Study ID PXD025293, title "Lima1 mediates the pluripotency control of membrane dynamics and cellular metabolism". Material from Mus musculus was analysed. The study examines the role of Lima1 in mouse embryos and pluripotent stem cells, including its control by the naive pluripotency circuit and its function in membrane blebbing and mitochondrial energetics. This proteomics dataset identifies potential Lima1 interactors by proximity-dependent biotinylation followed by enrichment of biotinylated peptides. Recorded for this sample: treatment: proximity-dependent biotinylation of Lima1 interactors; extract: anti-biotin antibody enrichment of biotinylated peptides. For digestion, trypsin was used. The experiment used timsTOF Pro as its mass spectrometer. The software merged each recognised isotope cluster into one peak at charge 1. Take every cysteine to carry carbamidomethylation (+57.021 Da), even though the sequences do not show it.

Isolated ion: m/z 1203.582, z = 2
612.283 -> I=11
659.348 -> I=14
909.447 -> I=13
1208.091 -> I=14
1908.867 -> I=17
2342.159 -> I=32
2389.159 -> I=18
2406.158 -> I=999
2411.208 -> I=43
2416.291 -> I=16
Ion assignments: y6 (659.348), y16 (1908.867), parent (2406.158)
Suggested sequence: AIVVDPVHGFM[Oxidation]YWTDWGTPAK, probability 60%
Observed mass: 2405.149 Da